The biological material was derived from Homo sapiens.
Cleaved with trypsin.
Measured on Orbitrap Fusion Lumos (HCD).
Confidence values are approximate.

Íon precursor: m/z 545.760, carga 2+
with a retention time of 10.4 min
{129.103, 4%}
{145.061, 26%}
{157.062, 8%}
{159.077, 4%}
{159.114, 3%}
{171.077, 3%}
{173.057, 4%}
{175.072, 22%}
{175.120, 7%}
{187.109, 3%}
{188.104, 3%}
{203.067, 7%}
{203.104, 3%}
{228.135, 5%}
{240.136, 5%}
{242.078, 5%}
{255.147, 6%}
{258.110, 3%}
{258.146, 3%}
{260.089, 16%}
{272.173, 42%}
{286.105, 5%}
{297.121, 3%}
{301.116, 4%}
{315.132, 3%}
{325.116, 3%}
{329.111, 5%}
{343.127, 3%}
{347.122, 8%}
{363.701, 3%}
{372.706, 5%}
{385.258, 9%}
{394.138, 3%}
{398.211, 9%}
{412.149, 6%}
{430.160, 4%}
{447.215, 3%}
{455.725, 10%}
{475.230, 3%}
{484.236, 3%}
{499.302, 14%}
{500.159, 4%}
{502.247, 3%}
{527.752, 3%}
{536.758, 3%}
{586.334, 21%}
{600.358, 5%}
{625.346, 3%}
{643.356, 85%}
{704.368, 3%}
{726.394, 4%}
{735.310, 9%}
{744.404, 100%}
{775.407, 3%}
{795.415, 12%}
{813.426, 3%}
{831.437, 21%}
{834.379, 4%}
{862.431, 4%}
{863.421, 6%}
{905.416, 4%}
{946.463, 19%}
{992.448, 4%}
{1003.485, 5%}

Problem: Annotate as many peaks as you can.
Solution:
ion	m/z
y(1)	175.120
y(7)	643.356
y(8)	744.404
y(8)++	372.706
y(9)	831.437
y(10)	946.463
y(11)	1003.485
y(11)++	502.247
b(2)	145.061
b(3)	260.089
b(4)	347.122
y(7)-H2O	625.346
y(8)-H2O	726.394
y(8)-H2O++	363.701
y(9)-H2O	813.426
b(3)-H2O	242.078
b(4)-H2O	329.111
b(5)-H2O	430.160
precursor-H2O++	536.758
int. GD	173.057
int. DS-CO	175.072
int. DS	203.067

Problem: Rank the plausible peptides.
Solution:
#1 SGDSTPGAATAR 98%

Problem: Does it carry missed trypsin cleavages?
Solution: Zero missed sites.

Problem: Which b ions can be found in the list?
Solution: b2, b3 and b4.

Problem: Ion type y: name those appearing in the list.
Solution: y1, y7, y8, y9, y10 and y11.

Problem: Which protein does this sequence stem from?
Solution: Isoform 4 of Chordin (CHRD, Q9H2X0-4), residues 326 to 337.